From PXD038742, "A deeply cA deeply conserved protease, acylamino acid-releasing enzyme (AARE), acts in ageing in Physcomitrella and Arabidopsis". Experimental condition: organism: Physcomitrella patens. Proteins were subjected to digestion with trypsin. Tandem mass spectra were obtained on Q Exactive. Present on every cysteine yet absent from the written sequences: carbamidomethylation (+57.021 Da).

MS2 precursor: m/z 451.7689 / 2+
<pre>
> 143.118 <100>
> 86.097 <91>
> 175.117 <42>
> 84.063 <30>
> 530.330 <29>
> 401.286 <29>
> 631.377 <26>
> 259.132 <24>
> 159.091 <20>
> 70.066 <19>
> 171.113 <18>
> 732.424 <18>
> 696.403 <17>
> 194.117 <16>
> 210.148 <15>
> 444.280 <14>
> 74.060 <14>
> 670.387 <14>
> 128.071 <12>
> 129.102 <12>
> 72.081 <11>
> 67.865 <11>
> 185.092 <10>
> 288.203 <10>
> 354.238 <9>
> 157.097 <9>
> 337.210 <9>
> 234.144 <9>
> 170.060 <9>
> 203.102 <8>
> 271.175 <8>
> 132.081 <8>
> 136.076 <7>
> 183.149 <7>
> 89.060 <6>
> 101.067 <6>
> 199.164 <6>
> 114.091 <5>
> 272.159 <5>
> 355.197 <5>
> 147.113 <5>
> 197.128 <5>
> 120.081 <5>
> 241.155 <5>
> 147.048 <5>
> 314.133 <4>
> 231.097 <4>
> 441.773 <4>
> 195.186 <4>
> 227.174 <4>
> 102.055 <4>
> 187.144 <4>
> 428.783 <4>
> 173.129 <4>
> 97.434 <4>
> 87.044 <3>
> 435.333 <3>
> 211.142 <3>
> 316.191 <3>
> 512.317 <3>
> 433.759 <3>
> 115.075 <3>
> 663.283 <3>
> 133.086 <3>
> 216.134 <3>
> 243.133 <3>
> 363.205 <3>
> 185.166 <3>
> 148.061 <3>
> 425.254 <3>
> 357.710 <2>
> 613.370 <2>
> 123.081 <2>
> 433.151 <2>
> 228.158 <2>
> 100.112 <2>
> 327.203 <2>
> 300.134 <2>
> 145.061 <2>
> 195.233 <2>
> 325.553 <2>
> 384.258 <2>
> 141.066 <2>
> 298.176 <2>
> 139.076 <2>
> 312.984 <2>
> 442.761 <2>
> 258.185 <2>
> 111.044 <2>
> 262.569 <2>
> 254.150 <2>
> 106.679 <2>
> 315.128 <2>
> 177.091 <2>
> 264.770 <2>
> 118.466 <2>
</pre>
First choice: GLTTEILR
Estimated probability: 99%
Modifications: none | Theoretical neutral mass: 901.5233 Da | Matched intensity: 51% | Backbone bonds with an ion: 6 of 7 | Measured neutral mass: 901.523 Da
Labelled peaks:
y1	175.117
y2	288.203
y3	401.286
y4	530.330
y5	631.377
y5^2+	316.191
y6	732.424
b2	171.113
b3	272.159
y2-NH3	271.175
y3-NH3	384.258
y4-H2O	512.317
y5-H2O	613.370
y6-H2O^2+	357.710
b3-H2O	254.150
b4-H2O	355.197
a2	143.118
parent-H2O^2+	442.761
internal-TT-H2O	185.092
internal-TT	203.102
internal-IL	227.174
internal-TE	231.097
internal-EI	243.133
imm. T	74.060
imm. L/I	86.097
imm. E	102.055